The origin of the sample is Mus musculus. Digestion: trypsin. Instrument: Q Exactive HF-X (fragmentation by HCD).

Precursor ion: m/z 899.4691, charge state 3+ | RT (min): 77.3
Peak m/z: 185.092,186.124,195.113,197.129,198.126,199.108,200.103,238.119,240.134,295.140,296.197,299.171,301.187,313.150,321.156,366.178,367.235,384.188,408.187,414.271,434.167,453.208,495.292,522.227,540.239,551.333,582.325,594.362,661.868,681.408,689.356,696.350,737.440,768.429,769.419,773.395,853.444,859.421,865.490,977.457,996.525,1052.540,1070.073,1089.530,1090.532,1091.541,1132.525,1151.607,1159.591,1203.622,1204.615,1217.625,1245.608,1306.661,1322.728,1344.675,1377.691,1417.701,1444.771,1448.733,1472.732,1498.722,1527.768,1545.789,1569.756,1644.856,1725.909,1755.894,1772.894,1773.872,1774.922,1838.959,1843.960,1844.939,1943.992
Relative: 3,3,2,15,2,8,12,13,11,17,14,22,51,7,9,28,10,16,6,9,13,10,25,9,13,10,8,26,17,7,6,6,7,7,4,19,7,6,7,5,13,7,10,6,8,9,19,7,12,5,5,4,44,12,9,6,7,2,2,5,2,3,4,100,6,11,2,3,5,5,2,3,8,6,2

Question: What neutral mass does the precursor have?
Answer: 2695.385 Da, from (m/z − 1.00728) × 3.

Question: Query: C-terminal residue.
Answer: The residue is lysine (K).

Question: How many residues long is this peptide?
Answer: Length: 27 residues.

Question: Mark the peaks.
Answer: 301.19: y3+, 414.27: y4+, 551.33: y5+, 737.44: y7+, 865.49: y8+, 996.53: y9+, 1159.59: y10+, 1306.66: y11+, 1377.69: y12+, 689.36: y12++, 1448.73: y13+, 1545.79: y14+, 773.40: y14++, 1644.86: y15+, 1772.89: y16+, 1843.96: y17+, 1070.07: y20++, 313.15: b4+, 384.19: b5+, 853.44: b10+, 1052.54: b12+, 1151.61: b13+, 186.12: y2-H2O+, 1527.77: y14-H2O+, 1755.89: y16-NH3+, 295.14: b4-H2O+, 366.18: b5-H2O+, 453.21: b6-H2O+, 540.24: b7-H2O+, 185.09: internal SP, 197.13: internal PV, 199.11: internal PT, 200.10: internal AQ, 240.13: internal PAA, 296.20: internal PVV, 299.17: internal VAQ, 367.24: internal PVVA, 495.29: internal PVVAQ, 594.36: internal PVVAQV

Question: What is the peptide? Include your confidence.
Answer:
* GGPTASSPVVAQVPAAFYMQSVHLPGK [very strong, 99%]

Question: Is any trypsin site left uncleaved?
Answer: Zero.